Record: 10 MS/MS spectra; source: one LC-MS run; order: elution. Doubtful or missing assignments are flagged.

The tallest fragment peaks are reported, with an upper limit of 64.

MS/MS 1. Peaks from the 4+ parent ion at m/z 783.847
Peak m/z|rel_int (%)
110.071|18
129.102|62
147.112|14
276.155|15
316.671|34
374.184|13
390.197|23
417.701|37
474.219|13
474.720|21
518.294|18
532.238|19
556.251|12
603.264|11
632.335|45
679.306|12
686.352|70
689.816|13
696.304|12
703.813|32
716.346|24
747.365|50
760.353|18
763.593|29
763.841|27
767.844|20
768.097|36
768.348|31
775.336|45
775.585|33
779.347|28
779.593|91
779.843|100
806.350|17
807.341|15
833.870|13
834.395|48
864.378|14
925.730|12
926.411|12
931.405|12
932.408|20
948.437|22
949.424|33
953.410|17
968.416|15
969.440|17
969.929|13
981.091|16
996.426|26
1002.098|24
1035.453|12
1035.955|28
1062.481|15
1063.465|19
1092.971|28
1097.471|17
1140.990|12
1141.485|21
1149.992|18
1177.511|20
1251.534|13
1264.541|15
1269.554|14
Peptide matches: {"KTEDEIHEDTAHLM[Oxidation]TTSNN[Deamidated]NSN[Deamidated]NKNEK": "60%", "KTEDEIHEDTAHLM[Oxidation]TTSNNN[Deamidated]SN[Deamidated]NKNEK": "20%", "KTEDEIHEDTAHLM[Oxidation]TTSN[Deamidated]NNSN[Deamidated]NKNEK": "15%"}
The doubt is over which residue is modified.
Protein: Shugoshin (SGO1, Q08490)
Observed mass: 3131.359 Da
Peak annotations (first sequence):
147.112,y1
276.155,y2
390.197,y3
518.294,y4
632.335,y5
316.671,y5²⁺
747.365,y6
374.184,y6²⁺
834.395,y7
417.701,y7²⁺
948.437,y8
474.720,y8²⁺
1063.465,y9
532.238,y9²⁺
1177.511,y10
1264.541,y11
807.341,y14²⁺
932.408,y16²⁺
679.306,y18³⁺
806.350,y21³⁺
968.416,y25³⁺
1002.098,y26³⁺
474.219,b4
603.264,b5
716.346,b6
1097.471,b9
1269.554,b11
703.813,b12²⁺
760.353,b13²⁺
833.870,b14²⁺
556.251,b14³⁺
1035.453,b18²⁺
1092.971,b19²⁺
1149.992,b20²⁺
129.102,y1-H2O
931.405,y8-NH3
775.336,y14-CH4SO²⁺
1251.534,b11-H2O
926.411,b16-NH3²⁺
969.440,b17-H2O²⁺
969.929,b17-NH3²⁺
1140.990,b20-H2O²⁺
1141.485,b20-NH3²⁺
767.844,prec-CH4SO⁴⁺
779.347,prec-H2O⁴⁺
779.593,prec-NH3⁴⁺
110.071,Imm-H
768.097,prec-CH4SO⁴⁺ isotope
768.348,prec-CH4SO⁴⁺ 2nd isotope
779.843,prec-NH3⁴⁺ isotope
1035.955,b18²⁺ isotope

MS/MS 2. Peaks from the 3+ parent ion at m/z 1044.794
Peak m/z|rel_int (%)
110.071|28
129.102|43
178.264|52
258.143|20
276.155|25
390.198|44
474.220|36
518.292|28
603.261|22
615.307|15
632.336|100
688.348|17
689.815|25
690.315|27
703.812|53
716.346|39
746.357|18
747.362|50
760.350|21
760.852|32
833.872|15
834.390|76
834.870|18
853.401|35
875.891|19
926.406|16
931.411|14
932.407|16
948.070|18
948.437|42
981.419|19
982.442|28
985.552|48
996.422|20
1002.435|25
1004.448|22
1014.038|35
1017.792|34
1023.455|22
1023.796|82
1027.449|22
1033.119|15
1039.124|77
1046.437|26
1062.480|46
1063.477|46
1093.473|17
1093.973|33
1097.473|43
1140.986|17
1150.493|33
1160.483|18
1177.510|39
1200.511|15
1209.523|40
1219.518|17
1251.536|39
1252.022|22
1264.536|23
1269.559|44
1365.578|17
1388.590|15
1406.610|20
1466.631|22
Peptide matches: {"KTEDEIHEDTAHLM[Oxidation]TTSNN[Deamidated]NSN[Deamidated]NKNEK": "60%", "KTEDEIHEDTAHLM[Oxidation]TTSN[Deamidated]NNSN[Deamidated]NKNEK": "25%", "KTEDEIHEDTAHLM[Oxidation]TTSNNN[Deamidated]SN[Deamidated]NKNEK": "5%"}
The doubt is over which residue is modified.
Protein: Shugoshin (SGO1, Q08490)
Observed mass: 3131.360 Da
Peak annotations (first sequence):
276.155,y2
390.198,y3
518.292,y4
632.336,y5
747.362,y6
834.390,y7
948.437,y8
1177.510,y10
1264.536,y11
1365.578,y12
1466.631,y13
932.407,y16²⁺
474.220,b4
603.261,b5
716.346,b6
853.401,b7
982.442,b8
1097.473,b9
1269.559,b11
1406.610,b12
703.812,b12²⁺
760.350,b13²⁺
833.872,b14²⁺
129.102,y1-H2O
258.143,y2-H2O
615.307,y5-NH3
931.411,y8-NH3
1046.437,y9-NH3
1160.483,y10-NH3
1200.511,y21-NH3²⁺
1251.536,b11-H2O
875.891,b15-NH3²⁺
926.406,b16-NH3²⁺
1140.986,b20-H2O²⁺
688.348,a6
1023.455,prec-CH4SO³⁺
1039.124,prec-NH3³⁺
110.071,Imm-H
760.852,b13²⁺ isotope

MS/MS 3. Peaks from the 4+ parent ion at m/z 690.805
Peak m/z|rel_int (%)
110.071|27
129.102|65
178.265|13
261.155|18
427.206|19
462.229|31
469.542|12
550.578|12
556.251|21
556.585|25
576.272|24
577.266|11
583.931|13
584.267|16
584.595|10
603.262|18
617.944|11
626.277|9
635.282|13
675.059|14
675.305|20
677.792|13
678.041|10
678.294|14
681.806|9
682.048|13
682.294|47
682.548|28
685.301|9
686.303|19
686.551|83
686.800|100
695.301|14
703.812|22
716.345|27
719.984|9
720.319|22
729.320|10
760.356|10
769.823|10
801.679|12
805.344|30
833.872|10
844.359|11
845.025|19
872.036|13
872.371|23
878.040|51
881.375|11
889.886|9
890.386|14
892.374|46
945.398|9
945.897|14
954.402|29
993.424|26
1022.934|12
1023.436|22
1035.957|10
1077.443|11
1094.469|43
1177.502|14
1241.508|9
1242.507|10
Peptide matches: {"KTEDEIHEDTAHLM[Oxidation]TTSNN[Deamidated]NSNNK": "40%", "KTEDEIHEDTAHLM[Oxidation]TTSN[Deamidated]NNSNNK": "40%", "KTEDEIHEDTAHLM[Oxidation]TTSNNN[Deamidated]SNNK": "15%"}
The doubt is over which residue is modified.
Protein: Shugoshin (SGO1, Q08490)
Observed mass: 2759.191 Da
Peak annotations (first sequence):
261.155,y2
462.229,y4
576.272,y5
805.344,y7
892.374,y8
993.424,y9
1094.469,y10
1241.508,y11
677.792,y12²⁺
889.886,y16²⁺
954.402,y17²⁺
1022.934,y18²⁺
682.294,y18³⁺
719.984,y19³⁺
844.359,y22³⁺
878.040,y23³⁺
603.262,b5
716.345,b6
427.206,b7²⁺
635.282,b11²⁺
703.812,b12²⁺
469.542,b12³⁺
760.356,b13²⁺
833.872,b14²⁺
556.251,b14³⁺
872.036,b23³⁺
129.102,y1-H2O
1077.443,y10-NH3
1177.502,y11-CH4SO
881.375,y16-NH3²⁺
945.398,y17-H2O²⁺
945.897,y17-NH3²⁺
626.277,b11-H2O²⁺
695.301,b12-NH3²⁺
686.303,prec-H2O⁴⁺
686.551,prec-NH3⁴⁺
110.071,Imm-H
556.585,b14³⁺ isotope
678.294,y12²⁺ isotope
686.800,prec-NH3⁴⁺ isotope
720.319,y19³⁺ isotope
872.371,b23³⁺ isotope
890.386,y16²⁺ isotope
1023.436,y18²⁺ isotope
1242.507,y11 isotope

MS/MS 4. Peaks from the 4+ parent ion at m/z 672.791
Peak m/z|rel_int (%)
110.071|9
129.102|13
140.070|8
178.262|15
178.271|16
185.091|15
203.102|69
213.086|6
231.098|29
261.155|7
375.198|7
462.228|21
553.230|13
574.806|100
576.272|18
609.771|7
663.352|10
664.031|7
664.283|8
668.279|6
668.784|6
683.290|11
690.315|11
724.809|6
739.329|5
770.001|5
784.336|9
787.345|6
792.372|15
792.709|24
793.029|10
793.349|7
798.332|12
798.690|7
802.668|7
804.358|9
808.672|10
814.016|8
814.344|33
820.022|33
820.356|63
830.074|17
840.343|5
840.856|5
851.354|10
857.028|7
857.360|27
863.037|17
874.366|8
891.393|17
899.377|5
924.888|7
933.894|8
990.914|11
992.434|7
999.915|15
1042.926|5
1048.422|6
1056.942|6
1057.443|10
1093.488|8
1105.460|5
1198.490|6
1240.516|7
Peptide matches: {"TEDEIH[Carbamidomethyl]EDTAHLM[Oxidation]TTSNNNSNNK": "30%", "TEDEIHED[Carbamidomethyl]TAHLM[Oxidation]TTSNNNSNNK": "10%", "TED[Carbamidomethyl]EIHEDTAHLM[Oxidation]TTSNNNSNNK": "10%", "TEDEIHEDTAH[Carbamidomethyl]LM[Oxidation]TTSNNNSNNK": "10%", "none of these": "40%"}
The doubt is over which residue is modified.
Observed mass: 2687.135 Da
Peak annotations (first sequence):
261.155,y2
375.198,y3
462.228,y4
576.272,y5
690.315,y6
804.358,y7
891.393,y8
992.434,y9
1093.488,y10
1240.516,y11
820.022,y21³⁺
863.037,y22³⁺
231.098,b2
1198.490,b10
668.279,b11²⁺
724.809,b12²⁺
798.332,b13²⁺
899.377,b15²⁺
999.915,b17²⁺
1056.942,b18²⁺
129.102,y1-H2O
787.345,y7-NH3
874.366,y8-NH3
668.784,y12-NH3²⁺
213.086,b2-H2O
933.894,b16-H2O²⁺
990.914,b17-H2O²⁺
1048.422,b18-NH3²⁺
1105.460,b19-NH3²⁺
203.102,a2
110.071,Imm-H
820.356,y21³⁺ isotope
1057.443,b18²⁺ isotope

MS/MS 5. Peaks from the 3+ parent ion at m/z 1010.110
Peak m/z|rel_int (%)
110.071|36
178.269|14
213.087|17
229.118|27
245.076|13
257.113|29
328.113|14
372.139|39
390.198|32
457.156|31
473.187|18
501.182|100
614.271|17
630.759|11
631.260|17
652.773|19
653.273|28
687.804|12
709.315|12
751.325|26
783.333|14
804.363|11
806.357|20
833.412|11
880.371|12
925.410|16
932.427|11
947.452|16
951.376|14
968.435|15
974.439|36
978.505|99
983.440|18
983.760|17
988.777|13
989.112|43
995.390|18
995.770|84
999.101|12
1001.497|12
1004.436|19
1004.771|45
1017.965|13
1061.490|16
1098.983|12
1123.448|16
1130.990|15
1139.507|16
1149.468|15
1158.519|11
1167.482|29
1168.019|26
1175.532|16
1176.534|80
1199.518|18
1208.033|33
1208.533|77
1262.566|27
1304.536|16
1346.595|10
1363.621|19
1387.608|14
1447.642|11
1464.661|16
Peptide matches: {"[Delta:H(2)C(2)]-TEDEIHEDTAHLM[Oxidation]TTSNNNSNNKNEK": "90%"}
Intensity explained: 60%
Protein: Shugoshin (SGO1, Q08490)
Observed mass: 3027.308 Da
Peak annotations:
390.198,y3
833.412,y7
947.452,y8
1061.490,y9
1175.532,y10
1262.566,y11
1363.621,y12
1464.661,y13
806.357,y14²⁺
1139.507,y20²⁺
1208.033,y21²⁺
257.113,b2
372.139,b3
501.182,b4
614.271,b5
751.325,b6
880.371,b7
995.390,b8
1167.482,b10
1304.536,b11
652.773,b11²⁺
709.315,b12²⁺
1158.519,y10-NH3
1346.595,y12-NH3
1447.642,y13-NH3
1130.990,y20-NH3²⁺
1199.518,y21-NH3²⁺
1149.468,b10-H2O
229.118,a2
473.187,a4
988.777,prec-CH4SO³⁺
1004.436,prec-NH3³⁺
245.076,int(ED)
110.071,Imm-H
653.273,b11²⁺ isotope
989.112,prec-CH4SO³⁺ isotope
1004.771,prec-NH3³⁺ isotope
1208.533,y21²⁺ isotope

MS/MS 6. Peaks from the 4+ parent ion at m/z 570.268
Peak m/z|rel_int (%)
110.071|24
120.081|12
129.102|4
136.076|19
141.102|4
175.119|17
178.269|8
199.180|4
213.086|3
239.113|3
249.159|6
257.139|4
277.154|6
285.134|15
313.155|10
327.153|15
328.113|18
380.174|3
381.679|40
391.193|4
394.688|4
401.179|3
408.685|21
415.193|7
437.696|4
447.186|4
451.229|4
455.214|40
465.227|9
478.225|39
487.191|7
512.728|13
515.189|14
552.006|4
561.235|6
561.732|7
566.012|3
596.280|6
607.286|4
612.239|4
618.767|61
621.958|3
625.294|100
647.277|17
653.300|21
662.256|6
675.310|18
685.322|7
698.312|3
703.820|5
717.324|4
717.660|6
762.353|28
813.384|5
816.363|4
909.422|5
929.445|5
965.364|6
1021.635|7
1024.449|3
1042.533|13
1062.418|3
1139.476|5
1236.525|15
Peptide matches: {"KND[Carbamidomethyl]THYLLPDDFHFSTDR": "40%", "K[Carbamidomethyl]NDTHYLLPDDFHFSTDR": "20%", "KNDTH[Carbamidomethyl]YLLPDDFHFSTDR": "15%", "none of these": "25%"}
The doubt is over which residue is modified.
Observed mass: 2277.043 Da
Peak annotations (first sequence):
175.119,y1
391.193,y3
478.225,y4
625.294,y5
762.353,y6
381.679,y6²⁺
909.422,y7
455.214,y7²⁺
1024.449,y8
512.728,y8²⁺
1139.476,y9
1236.525,y10
618.767,y10²⁺
675.310,y11²⁺
813.384,y13²⁺
621.958,y15³⁺
717.324,y17³⁺
415.193,b3
653.300,b5
327.153,b5²⁺
816.363,b6
408.685,b6²⁺
929.445,b7
465.227,b7²⁺
1042.533,b8
685.322,b11²⁺
607.286,y5-H2O
561.235,y9-H2O²⁺
561.732,y9-NH3²⁺
566.012,prec-NH3⁴⁺
213.086,int(PD)
239.113,int(TH)
249.159,int(YL-CO)
257.139,int(FH-CO)
277.154,int(YL)
285.134,int(FH)
328.113,int(PDD)
515.189,int(DDFH)
612.239,int(PDDFH)
110.071,Imm-H
120.081,Imm-F
136.076,Imm-Y
717.660,y17³⁺ isotope

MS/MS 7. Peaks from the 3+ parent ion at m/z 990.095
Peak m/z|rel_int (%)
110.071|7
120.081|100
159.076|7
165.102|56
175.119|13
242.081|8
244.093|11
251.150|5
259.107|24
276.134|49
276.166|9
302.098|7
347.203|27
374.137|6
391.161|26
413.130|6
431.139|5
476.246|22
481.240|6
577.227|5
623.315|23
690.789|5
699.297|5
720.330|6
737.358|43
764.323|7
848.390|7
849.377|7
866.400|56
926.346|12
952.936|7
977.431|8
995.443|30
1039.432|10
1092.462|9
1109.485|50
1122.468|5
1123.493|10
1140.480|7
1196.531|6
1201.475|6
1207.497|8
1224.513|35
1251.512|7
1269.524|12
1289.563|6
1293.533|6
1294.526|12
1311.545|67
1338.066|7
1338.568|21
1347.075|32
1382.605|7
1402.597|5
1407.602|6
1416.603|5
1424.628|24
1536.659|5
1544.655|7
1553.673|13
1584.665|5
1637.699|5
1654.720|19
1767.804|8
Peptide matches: {"FQDE[Carbamidomethyl]EQTEHLTELSDNEENFEATR": "75%", "none of these": "25%"}
Observed mass: 2967.263 Da
Peak annotations:
175.119,y1
276.166,y2
347.203,y3
476.246,y4
623.315,y5
737.358,y6
866.400,y7
995.443,y8
1109.485,y9
1224.513,y10
1311.545,y11
1424.628,y12
1553.673,y13
1654.720,y14
1767.804,y15
952.936,y16²⁺
1196.531,y20²⁺
1289.563,y21²⁺
276.134,b2
391.161,b3
577.227,b4
1201.475,b9
1544.655,b12
165.102,y3-H2O²⁺
720.330,y6-NH3
848.390,y7-H2O
849.377,y7-NH3
977.431,y8-H2O
1092.462,y9-NH3
1207.497,y10-NH3
1293.533,y11-H2O
1294.526,y11-NH3
1407.602,y12-NH3
1637.699,y14-NH3
1123.493,y19-NH3²⁺
1402.597,y23-NH3²⁺
259.107,b2-NH3
374.137,b3-NH3
699.297,b11-H2O²⁺
1338.066,b22-H2O²⁺
244.093,int(QD)
251.150,int(HL)
302.098,int(DE[Carbamidomethyl])
413.130,int(DE[Carbamidomethyl]E-H2O)
431.139,int(DE[Carbamidomethyl]E)
481.240,int(TEHL)
110.071,Imm-H
120.081,Imm-F
1338.568,b22-H2O²⁺ isotope

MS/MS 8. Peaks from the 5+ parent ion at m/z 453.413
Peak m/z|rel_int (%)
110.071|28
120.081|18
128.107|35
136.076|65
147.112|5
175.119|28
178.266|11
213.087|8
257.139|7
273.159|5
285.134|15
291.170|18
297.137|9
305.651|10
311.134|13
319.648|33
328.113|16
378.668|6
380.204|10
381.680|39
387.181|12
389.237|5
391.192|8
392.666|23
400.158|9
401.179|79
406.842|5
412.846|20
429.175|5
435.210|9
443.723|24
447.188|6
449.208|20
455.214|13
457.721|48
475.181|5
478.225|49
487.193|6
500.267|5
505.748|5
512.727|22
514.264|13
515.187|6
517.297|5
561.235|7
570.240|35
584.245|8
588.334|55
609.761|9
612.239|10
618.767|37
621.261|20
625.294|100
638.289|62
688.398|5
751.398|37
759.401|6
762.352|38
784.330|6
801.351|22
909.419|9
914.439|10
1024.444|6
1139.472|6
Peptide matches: {"[Acetyl]-KNDTHYLLPDDFHFSTDR": "85%", "none of these": "15%"}
Formula: C101H143N27O33
Intensity explained: 76%
Protein: Condensin complex subunit 2 (BRN1, P38170)
Observed mass: 2262.029 Da
Peak annotations:
175.119,y1
391.192,y3
478.225,y4
625.294,y5
762.352,y6
381.680,y6²⁺
909.419,y7
455.214,y7²⁺
1024.444,y8
512.727,y8²⁺
1139.472,y9
570.240,y9²⁺
618.767,y10²⁺
412.846,y10³⁺
638.289,b5
319.648,b5²⁺
801.351,b6
401.179,b6²⁺
914.439,b7
457.721,b7²⁺
514.264,b8²⁺
561.235,y9-H2O²⁺
609.761,y10-H2O²⁺
621.261,b5-NH3
311.134,b5-NH3²⁺
784.330,b6-NH3
392.666,b6-NH3²⁺
449.208,b7-NH3²⁺
505.748,b8-NH3²⁺
213.087,int(PD)
257.139,int(FH-CO)
285.134,int(FH)
328.113,int(PDD)
400.158,int(DFH)
475.181,int(PDDF)
515.187,int(DDFH)
612.239,int(PDDFH)
110.071,Imm-H
120.081,Imm-F
136.076,Imm-Y

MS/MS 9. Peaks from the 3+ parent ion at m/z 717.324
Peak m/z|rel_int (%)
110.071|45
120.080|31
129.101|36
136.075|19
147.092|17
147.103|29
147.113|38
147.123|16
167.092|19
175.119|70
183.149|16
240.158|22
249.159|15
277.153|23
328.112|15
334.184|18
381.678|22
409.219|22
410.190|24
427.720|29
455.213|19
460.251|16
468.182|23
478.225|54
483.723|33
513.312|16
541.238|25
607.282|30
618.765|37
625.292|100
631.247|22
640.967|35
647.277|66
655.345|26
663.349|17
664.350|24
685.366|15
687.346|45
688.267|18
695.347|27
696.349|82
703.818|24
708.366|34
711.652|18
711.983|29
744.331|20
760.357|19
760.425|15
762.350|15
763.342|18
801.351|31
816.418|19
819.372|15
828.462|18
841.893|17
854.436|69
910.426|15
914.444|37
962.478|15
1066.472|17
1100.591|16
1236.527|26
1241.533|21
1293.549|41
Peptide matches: {"NDTHYLLPDDFH[Carbamidomethyl]FSTDR": "50%", "NDTHYLLPDD[Carbamidomethyl]FHFSTDR": "20%", "none of these": "30%"}
The doubt is over which residue is modified.
Observed mass: 2148.950 Da
Peak annotations (first sequence):
175.119,y1
478.225,y4
625.292,y5
819.372,y6
410.190,y6²⁺
483.723,y7²⁺
541.238,y8²⁺
1293.549,y10
647.277,y10²⁺
703.818,y11²⁺
760.357,y12²⁺
841.893,y13²⁺
910.426,y14²⁺
640.967,y15³⁺
468.182,b4
631.247,b5
744.331,b6
763.342,b12²⁺
607.282,y5-H2O
711.652,prec-NH3³⁺
249.159,int(YL-CO)
277.153,int(YL)
328.112,int(PDD)
110.071,Imm-H
120.080,Imm-F
136.075,Imm-Y
711.983,prec-NH3³⁺ isotope

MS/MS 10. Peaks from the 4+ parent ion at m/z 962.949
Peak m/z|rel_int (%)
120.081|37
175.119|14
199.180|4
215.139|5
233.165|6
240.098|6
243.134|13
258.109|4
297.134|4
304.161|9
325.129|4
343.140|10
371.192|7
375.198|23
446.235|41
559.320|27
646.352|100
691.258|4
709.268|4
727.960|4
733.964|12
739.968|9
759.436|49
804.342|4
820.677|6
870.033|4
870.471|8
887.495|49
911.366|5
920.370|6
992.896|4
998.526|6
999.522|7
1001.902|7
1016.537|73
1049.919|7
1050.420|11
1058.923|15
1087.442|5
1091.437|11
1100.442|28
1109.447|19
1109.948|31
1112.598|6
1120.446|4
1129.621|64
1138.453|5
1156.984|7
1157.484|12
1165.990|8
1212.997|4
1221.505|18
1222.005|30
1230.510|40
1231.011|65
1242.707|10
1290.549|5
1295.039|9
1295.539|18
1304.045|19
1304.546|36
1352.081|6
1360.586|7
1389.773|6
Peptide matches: not identified
Observed mass: 3847.767 Da

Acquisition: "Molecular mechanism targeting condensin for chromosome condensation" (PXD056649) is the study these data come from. Sample organism: Saccharomyces cerevisiae. Crosslinking mass spectrometry of recombinant budding yeast proteins to map how the shugoshin Sgo1 binds the condensin subunit Ycg1. Full-length Sgo1 with the condensin holo-complex, and an Sgo1 fragment (350-590) with a Ycg1-Brn1 subcomplex, were crosslinked with BS3 or EDC and the crosslinked bands were digested and analysed. The sample: material: recombinant Sgo1 (350-590) with Ycg1 (6-932, delta 499-555)-Brn1 (384-529); treatment: BS3 crosslinking; extract: gel band, trypsin digest. Enzymatic digestion was performed using trypsin. The experiment used Orbitrap Fusion Lumos as its mass spectrometer.